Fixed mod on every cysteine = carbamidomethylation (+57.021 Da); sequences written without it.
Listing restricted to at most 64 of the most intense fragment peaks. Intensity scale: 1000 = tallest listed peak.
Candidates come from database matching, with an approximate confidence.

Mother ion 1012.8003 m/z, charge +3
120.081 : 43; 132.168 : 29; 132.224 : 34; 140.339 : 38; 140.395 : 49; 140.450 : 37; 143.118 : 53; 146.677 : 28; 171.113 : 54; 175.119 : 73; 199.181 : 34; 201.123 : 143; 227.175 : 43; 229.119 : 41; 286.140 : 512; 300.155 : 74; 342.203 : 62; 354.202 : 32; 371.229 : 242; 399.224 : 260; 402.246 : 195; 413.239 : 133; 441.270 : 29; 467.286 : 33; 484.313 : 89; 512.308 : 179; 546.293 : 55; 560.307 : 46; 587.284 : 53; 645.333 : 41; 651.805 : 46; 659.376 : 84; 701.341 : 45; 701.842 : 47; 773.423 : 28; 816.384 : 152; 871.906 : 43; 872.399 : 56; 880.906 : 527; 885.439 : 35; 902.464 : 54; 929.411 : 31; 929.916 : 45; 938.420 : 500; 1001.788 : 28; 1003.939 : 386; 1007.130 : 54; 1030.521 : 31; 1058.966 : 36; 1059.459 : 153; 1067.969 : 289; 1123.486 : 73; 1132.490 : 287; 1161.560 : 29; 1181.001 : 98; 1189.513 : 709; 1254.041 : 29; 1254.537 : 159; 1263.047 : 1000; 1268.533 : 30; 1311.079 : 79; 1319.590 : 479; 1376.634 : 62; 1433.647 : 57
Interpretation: VADILFNEQMDETEVEERNEQDVQR 0.99
Explained intensity: 93%; Backbone bonds with an ion: 17 of 24; Measured neutral mass: 3035.379 Da; Order taken from the database: V1-A2, T13-E14, E17-E20, Q21-D22, V23-Q24
Interpreted peaks:
mz,ion
1263.05,y20^2+
1189.51,y19^2+
880.91,y14^2+
286.14,b3
938.42,y15^2+
1319.59,y21^2+
1003.94,y16^2+
1067.97,y17^2+
1132.49,y18^2+
399.22,b4
371.23,a4
402.25,y3
512.31,b5
1254.54,y20-17^2+
1059.46,y17-17^2+
816.38,y13^2+
201.12,int. DI-28
413.24,int. ADIL
1181.00,y19-17^2+
484.31,a5
659.38,b6
1311.08,y21-17^2+
300.16,int. ADI
175.12,y1
342.20,int. DIL
1433.65,y23^2+
872.40,y14-17^2+
902.46,b8
171.11,b2
1007.13,p-17^3+
143.12,a2
587.28,y9^2+
701.84,y11^2+ isotope
651.81,y10^2+
701.34,y11^2+
929.92,y15-18^2+ isotope
871.91,y14-18^2+
227.18,int. IL
120.08,imm. F
645.33,y5
229.12,int. DI
1058.97,y17-18^2+
885.44,b8-17
199.18,int. IL-28
1030.52,b9
929.41,y15-18^2+
1161.56,b10
1254.04,y20-18^2+
773.42,b7

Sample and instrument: Organism: Caenorhabditis elegans. Experimental condition: treatment: BS3 cross-linking; dose: 0.5 mM BS3; extract: in-gel trypsin digest of cross-linked bands. Protease for the digest: trypsin. Spectra from Orbitrap Ascend.